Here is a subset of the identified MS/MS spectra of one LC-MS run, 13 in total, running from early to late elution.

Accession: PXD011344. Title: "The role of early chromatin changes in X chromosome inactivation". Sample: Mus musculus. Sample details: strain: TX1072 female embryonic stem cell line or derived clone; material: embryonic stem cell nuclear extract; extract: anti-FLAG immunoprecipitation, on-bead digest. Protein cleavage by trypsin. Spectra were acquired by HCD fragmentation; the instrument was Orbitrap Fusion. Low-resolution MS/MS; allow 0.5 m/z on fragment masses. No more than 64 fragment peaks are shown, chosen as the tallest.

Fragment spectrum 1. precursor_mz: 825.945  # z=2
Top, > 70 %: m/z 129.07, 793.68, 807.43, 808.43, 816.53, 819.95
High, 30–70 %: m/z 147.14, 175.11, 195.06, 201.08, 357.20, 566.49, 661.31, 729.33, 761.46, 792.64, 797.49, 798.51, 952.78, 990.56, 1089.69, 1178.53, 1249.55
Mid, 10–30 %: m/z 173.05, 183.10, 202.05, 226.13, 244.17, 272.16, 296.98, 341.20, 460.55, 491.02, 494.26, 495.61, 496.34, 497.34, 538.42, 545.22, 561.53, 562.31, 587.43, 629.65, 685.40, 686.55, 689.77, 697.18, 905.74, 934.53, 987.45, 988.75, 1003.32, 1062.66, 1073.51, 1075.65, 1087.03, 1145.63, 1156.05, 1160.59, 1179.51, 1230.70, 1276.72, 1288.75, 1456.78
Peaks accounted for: 129.07 y1-18, 147.14 y1, 195.06 b2, 357.20 y3, 545.22 b6-17 or y5, 562.31 b6, 661.31 b7, 729.33 y15^2, 990.56 y10, 1089.69 y11, 1160.59 y12, 1276.72 b14-18, 1288.75 y13, 1456.78 y15
Putative peptide: HGPAQAVTGTSVTSPIK
Chance of being right: 0.98
Monoisotopic mass: 1649.8737 Da | Backbone bonds with an ion: 7 of 16 | Measured neutral mass: 1649.875 Da | Residues whose order the peaks leave open: H1-G2, P3-A4, T8-S14, P15-I16

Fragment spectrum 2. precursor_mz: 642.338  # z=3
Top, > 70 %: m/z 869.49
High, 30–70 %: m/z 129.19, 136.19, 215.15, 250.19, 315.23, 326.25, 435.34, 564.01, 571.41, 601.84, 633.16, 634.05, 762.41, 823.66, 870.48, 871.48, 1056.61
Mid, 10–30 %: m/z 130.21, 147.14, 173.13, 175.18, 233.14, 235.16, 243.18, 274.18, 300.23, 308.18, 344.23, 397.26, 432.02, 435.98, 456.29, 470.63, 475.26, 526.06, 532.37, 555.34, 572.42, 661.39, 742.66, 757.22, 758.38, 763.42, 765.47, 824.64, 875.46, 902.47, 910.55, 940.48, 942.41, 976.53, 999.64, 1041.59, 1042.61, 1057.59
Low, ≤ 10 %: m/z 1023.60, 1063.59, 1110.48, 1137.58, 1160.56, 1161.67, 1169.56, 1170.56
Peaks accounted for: 175.18 y1, 274.18 y2, 432.02 b8^2, 475.26 b9^2, 526.06 b10^2, 633.16 b12^2, 661.39 y5, 762.41 y6, 763.42 y6 isotope, 765.47 b7, 875.46 y7, 976.53 y8, 1063.59 y9, 1160.56 y10, 1161.67 y10 isotope
Putative peptide: LGIHKTDPSTLTEEEVR
Chance of being right: 0.99
Monoisotopic mass: 1923.9902 Da | Backbone bonds with an ion: 8 of 16 | Measured neutral mass: 1923.992 Da | Residues whose order the peaks leave open: L1-D7

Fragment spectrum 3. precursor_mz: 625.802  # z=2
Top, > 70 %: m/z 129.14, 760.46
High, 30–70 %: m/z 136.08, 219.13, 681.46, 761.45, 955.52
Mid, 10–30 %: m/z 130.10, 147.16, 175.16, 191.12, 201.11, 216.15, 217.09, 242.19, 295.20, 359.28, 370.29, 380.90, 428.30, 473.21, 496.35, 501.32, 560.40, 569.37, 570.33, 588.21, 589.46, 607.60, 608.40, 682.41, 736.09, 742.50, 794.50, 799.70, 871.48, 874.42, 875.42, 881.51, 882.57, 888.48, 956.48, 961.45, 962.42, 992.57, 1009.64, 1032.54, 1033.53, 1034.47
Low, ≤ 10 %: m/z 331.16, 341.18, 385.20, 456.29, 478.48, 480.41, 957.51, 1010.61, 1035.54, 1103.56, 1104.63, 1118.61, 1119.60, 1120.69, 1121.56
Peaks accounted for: 175.16 y1, 191.12 a2, 201.11 b2-18, 219.13 b2, 359.28 b4-18, 380.90 y7^2, 473.21 b5-18, 560.40 y5, 570.33 b6-18, 588.21 b6, 760.46 y7, 761.45 y7 isotope, 874.42 y8, 875.42 y8 isotope, 961.45 y9, 962.42 y9 isotope, 1032.54 y10, 1033.53 y10 isotope, 1103.56 y11, 1104.63 y11 isotope
Putative peptide: FAASNPCGSIQR
Chance of being right: 0.99
Monoisotopic mass: 1249.5874 Da | Backbone bonds with an ion: 8 of 11 | Measured neutral mass: 1249.589 Da | Residues whose order the peaks leave open: G8-Q11

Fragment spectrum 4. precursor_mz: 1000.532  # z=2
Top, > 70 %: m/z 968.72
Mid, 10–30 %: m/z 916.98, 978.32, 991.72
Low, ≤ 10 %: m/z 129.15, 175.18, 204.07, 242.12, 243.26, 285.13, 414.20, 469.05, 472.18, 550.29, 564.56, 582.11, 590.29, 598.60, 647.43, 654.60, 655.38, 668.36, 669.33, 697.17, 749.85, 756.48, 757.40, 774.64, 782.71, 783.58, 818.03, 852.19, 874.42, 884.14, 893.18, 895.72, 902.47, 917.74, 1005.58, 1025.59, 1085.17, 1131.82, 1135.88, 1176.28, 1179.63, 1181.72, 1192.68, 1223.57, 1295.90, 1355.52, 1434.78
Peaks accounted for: 175.18 y1, 818.03 y14^2, 978.32 y8-17, 991.72 p-18^2, 1005.58 b9
Putative peptide: IHDLALRADYEIASKER
Chance of being right: 0.90
Monoisotopic mass: 1999.0487 Da | Backbone bonds with an ion: 3 of 16 | Measured neutral mass: 1999.049 Da | Residues whose order the peaks leave open: I1-D3, L4-D9, Y10-E16

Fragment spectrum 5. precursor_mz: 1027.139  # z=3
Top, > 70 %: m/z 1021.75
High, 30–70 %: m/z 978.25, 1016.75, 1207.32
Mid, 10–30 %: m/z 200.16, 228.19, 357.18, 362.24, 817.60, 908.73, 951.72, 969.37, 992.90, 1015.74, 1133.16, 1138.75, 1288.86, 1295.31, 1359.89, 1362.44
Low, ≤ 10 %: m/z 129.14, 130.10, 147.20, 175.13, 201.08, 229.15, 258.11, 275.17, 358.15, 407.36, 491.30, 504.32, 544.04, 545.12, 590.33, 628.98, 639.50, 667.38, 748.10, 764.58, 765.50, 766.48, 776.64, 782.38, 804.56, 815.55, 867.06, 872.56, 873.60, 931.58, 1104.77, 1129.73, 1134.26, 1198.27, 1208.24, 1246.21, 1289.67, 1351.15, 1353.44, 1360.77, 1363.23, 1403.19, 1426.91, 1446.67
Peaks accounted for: 129.14 y1-18, 147.20 y1, 200.16 a2, 228.19 b2, 258.11 y2-17, 275.17 y2, 357.18 b3, 358.15 b3 isotope, 362.24 y3, 491.30 y4, 504.32 b4, 590.33 y5, 667.38 b5, 804.56 b6, 815.55 y7, 817.60 b13^2, 867.06 b14^2, 872.56 y8, 908.73 y23^3, 931.58 b15^2, 951.72 y24^3, 969.37 y9-17, 1016.75 y18^2, 1104.77 b18^2, 1133.16 b19^2, 1138.75 y20^2, 1198.27 y21-18^2, 1207.32 y21^2, 1288.86 y22^2, 1295.31 b22^2, 1359.89 b23^2, 1362.44 y23^2, 1403.19 b24^2, 1426.91 y24^2, 1446.67 y13
Putative peptide: NLEFYHEDVRKSDVECENGPQVESQK
Chance of being right: 0.99
Monoisotopic mass: 3078.3989 Da | Backbone bonds with an ion: 16 of 25 | Measured neutral mass: 3078.395 Da | Residues whose order the peaks leave open: N1-L2, E7-D8, V9-D13, C16-N18, P20-Q21

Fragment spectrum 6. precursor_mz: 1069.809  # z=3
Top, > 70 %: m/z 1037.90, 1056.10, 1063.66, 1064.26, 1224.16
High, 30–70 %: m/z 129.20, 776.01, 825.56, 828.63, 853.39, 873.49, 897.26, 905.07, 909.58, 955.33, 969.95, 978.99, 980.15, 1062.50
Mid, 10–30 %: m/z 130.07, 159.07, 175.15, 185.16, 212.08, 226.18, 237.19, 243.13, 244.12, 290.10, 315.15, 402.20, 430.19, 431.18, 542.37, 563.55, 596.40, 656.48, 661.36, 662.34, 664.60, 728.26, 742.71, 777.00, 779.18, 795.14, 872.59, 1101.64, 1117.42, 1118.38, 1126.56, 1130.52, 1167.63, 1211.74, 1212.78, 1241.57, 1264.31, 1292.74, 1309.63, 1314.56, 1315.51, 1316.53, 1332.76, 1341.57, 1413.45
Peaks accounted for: 129.20 y1-18, 185.16 b2, 542.37 b5, 656.48 b6, 779.18 b14^2, 828.63 b15^2, 897.26 b16^2, 905.07 b25^3, 1126.56 b10, 1241.57 b23-18^2
Putative peptide: LADNQNKDQVTTLDVHVCDCEGTVNNCMK
Chance of being right: 0.90
Monoisotopic mass: 3206.4101 Da | Backbone bonds with an ion: 8 of 28 | Measured neutral mass: 3206.405 Da | Residues whose order the peaks leave open: L1-A2, D3-Q5, K7-V10, T11-D14, V17-N25, N26-K29

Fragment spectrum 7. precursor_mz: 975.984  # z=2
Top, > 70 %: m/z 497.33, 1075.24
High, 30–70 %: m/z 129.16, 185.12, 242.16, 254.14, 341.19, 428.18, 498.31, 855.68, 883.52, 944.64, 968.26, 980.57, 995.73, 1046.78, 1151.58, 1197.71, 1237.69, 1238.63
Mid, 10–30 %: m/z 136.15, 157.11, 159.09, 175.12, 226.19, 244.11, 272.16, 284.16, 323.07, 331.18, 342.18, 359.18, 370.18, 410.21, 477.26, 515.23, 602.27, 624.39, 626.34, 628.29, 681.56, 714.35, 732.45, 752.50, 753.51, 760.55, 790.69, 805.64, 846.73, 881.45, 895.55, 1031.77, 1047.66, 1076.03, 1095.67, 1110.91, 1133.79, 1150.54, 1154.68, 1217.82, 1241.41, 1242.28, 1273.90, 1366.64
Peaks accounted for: 129.16 y1-18, 159.09 imm(W), 242.16 b2, 370.18 b3, 477.26 y4, 624.39 y5, 714.35 b6, 752.50 y7, 855.68 y16^2, 881.45 y8, 980.57 y9, 1150.54 y11, 1237.69 y12, 1238.63 b12-18, 1366.64 y13
Putative peptide: IQQSQESGIVEGAFSGWK
Chance of being right: 0.99
Monoisotopic mass: 1949.9483 Da | Backbone bonds with an ion: 10 of 17 | Measured neutral mass: 1949.953 Da | Residues whose order the peaks leave open: I1-Q2, S4-Q5, G8-I9, G12-A13, S15-K18

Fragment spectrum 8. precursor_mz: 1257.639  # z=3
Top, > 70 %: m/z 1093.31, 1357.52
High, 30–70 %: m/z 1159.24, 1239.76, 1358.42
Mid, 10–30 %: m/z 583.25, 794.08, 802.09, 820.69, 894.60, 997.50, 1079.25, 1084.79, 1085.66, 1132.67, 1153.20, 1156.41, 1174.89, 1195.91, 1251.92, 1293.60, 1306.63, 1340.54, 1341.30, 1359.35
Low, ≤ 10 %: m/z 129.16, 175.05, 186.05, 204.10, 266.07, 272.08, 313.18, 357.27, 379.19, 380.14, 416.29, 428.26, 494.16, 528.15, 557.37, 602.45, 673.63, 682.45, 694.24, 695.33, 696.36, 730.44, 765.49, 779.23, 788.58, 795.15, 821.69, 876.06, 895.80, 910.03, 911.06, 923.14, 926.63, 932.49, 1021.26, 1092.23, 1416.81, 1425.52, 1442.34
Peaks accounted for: 129.16 b2, 175.05 y1, 266.07 b3, 379.19 b4, 494.16 b5, 583.25 y5-18, 694.24 b7, 730.44 y6, 765.49 b8, 794.08 b16^2, 802.09 y14^2, 910.03 y16^2, 926.63 b19^2, 932.49 y8, 1093.31 y20^2, 1132.67 y10, 1239.76 y23^2, 1251.92 p-18^3, 1293.60 b13
Putative peptide: AGHLDAEASGLRDPPVPPATTDPFLLAESDEAKVQR
Chance of being right: 0.90
Monoisotopic mass: 3769.8911 Da | Backbone bonds with an ion: 15 of 35 | Measured neutral mass: 3769.895 Da | Residues whose order the peaks leave open: A1-G2, A6-E7, S9-D13, P14-V16, P17-A19, T21-D22, P23-L26, A27-E28, S29-D30, E31-Q35

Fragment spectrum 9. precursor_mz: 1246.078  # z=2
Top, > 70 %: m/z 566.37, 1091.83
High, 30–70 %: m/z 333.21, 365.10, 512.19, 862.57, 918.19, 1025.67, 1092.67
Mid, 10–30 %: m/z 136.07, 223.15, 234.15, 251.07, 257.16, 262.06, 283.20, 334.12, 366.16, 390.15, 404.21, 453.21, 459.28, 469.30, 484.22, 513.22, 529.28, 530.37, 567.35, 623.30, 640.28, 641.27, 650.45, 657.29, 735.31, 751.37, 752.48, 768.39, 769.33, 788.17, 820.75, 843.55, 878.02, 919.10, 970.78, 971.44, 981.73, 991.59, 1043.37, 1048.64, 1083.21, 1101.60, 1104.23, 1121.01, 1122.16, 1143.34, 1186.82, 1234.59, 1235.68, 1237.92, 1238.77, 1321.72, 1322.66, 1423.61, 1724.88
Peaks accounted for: 136.07 imm(Y), 223.15 a2, 251.07 b2, 333.21 y2, 365.10 b3, 366.16 b3 isotope, 484.22 a4, 512.19 b4, 623.30 b5-17, 640.28 b5, 735.31 y6, 751.37 b6-17, 768.39 b6, 769.33 b6 isotope, 862.57 y16^2, 1121.01 y20^2, 1234.59 y11, 1321.72 y12
Putative peptide: SYNFQQPGFTSGTGHFTAMVWK
Chance of being right: 0.90
Monoisotopic mass: 2490.1427 Da | Backbone bonds with an ion: 9 of 21 | Measured neutral mass: 2490.141 Da | Residues whose order the peaks leave open: S1-Y2, P7-T10, G12-F16, T17-V20, W21-K22

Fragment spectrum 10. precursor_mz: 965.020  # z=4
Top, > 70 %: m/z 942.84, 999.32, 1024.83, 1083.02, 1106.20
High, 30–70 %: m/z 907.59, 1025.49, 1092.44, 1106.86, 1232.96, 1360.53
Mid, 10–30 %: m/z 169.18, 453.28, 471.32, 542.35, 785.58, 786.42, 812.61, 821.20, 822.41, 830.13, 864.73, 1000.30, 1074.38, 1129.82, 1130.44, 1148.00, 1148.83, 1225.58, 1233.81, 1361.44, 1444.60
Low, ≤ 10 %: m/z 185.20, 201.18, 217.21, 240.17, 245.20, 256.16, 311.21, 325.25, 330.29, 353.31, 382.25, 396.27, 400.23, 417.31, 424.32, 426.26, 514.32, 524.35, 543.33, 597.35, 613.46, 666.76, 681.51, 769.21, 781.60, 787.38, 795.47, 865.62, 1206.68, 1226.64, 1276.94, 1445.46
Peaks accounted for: 240.17 b2-18, 311.21 b3-18, 353.31 y3-18, 382.25 b4-18, 400.23 b4, 453.28 b5-18, 471.32 b5, 514.32 a6, 524.35 b6-18, 542.35 b6, 543.33 b6 isotope, 666.76 y20^3, 781.60 b17^2, 785.58 y15^2, 786.42 b8, 787.38 b8 isotope, 821.20 y16^2, 864.73 y17^2, 907.59 y28^3, 942.84 y19^2, 999.32 y20^2, 1024.83 y32^3, 1092.44 y22^2, 1106.20 y34^3, 1129.82 y35^3, 1148.83 y23^2, 1232.96 y25^2, 1360.53 y28^2, 1444.60 y30^2
Putative peptide: EQAAAAPFPSPAPASPAISVIGVSAGGHTLSRPPPAQVPR
Chance of being right: 0.90
Monoisotopic mass: 3856.0384 Da | Backbone bonds with an ion: 14 of 39 | Measured neutral mass: 3856.051 Da | Residues whose order the peaks leave open: E1-A4, P7-F8, P9-S10, P11-A12, P13-S15, P16-A17, S19-V20, G22-V23, G26-R40

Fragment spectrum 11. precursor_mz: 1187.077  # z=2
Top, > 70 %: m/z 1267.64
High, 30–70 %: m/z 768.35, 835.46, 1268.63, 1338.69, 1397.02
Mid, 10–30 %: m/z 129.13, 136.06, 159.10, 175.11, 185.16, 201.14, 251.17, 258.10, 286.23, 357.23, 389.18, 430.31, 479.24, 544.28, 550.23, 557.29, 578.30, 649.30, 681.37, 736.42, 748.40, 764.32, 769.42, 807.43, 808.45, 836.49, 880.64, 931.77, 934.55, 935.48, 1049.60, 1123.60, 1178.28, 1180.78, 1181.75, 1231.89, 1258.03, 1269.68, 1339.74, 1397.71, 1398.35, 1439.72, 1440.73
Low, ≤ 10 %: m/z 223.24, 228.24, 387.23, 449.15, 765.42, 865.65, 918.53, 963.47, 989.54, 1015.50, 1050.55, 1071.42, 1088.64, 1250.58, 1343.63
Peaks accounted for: 136.06 imm(Y), 159.10 imm(W), 175.11 y1, 258.10 a2, 286.23 b2, 430.31 y4, 449.15 b3, 544.28 y5, 550.23 a4, 578.30 b4, 681.37 y6, 736.42 a5, 764.32 b5, 807.43 a6, 835.46 b6, 836.49 b6 isotope, 934.55 b7, 1088.64 b9-18, 1178.28 p-18^2, 1250.58 y12-17, 1267.64 y12, 1268.63 y12 isotope, 1338.69 y13, 1339.74 y13 isotope, 1439.72 y14, 1440.73 y14 isotope
Putative peptide: VWYEWAVTAPVCSSIHNPTGR
Chance of being right: 0.99
Monoisotopic mass: 2372.1372 Da | Backbone bonds with an ion: 12 of 20 | Measured neutral mass: 2372.139 Da | Residues whose order the peaks leave open: V1-W2, P10-I15, P18-G20

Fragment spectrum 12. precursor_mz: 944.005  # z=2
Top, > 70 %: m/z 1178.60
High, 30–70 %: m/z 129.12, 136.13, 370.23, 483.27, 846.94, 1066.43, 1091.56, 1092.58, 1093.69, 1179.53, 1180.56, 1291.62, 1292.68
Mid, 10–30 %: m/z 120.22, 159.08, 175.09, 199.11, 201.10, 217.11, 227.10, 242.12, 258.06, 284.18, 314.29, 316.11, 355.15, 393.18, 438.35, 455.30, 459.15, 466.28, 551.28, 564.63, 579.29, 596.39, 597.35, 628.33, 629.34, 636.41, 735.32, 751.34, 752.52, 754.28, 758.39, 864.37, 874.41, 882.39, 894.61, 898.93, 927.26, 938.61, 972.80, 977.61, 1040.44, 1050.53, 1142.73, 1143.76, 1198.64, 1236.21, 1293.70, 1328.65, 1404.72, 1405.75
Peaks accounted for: 129.12 y1-18, 199.11 a2, 227.10 b2, 284.18 b3, 314.29 y3-18, 355.15 b4, 455.30 a5, 466.28 b5-17, 483.27 b5, 579.29 b6-17, 596.39 b6, 636.41 y6, 751.34 y7, 864.37 y8, 977.61 y9, 1091.56 y11, 1178.60 y12, 1179.53 y12 isotope, 1291.62 y13, 1292.68 y13 isotope, 1404.72 y14, 1405.75 y14 isotope
Putative peptide: LLGAQLLSGGLIDCNSGQK
Chance of being right: 0.99
Monoisotopic mass: 1885.9931 Da | Backbone bonds with an ion: 11 of 18 | Measured neutral mass: 1885.995 Da | Residues whose order the peaks leave open: C14-K19

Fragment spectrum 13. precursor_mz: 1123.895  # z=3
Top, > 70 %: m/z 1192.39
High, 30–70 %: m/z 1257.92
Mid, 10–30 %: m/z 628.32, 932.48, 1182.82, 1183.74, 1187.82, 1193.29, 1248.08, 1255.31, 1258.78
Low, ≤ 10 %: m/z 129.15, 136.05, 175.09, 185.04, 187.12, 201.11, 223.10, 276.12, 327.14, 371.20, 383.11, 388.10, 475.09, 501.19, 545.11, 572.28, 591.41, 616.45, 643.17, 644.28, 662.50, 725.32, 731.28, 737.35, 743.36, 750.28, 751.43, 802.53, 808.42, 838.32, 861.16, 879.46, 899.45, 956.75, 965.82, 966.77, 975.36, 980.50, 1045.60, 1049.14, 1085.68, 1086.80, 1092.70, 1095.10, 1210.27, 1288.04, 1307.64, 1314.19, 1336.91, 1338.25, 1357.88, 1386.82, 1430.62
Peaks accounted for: 136.05 imm(Y), 175.09 y1, 223.10 a2, 616.45 y5, 628.32 a7, 725.32 b8-18, 731.28 y6, 743.36 b8, 838.32 b9-18, 932.48 y8, 1045.60 y9, 1095.10 y31^3, 1187.82 y11, 1192.39 y22^2, 1257.92 y23^2, 1314.19 y24^2, 1357.88 y25^2
Putative peptide: SYSSSSGSLMPSLENLDLSQVAAISNDLKSIR
Chance of being right: 0.90
Monoisotopic mass: 3368.6770 Da | Backbone bonds with an ion: 11 of 31 | Measured neutral mass: 3368.663 Da | Residues whose order the peaks leave open: Y2-G7, P11-V21, S25-N26, L28-I31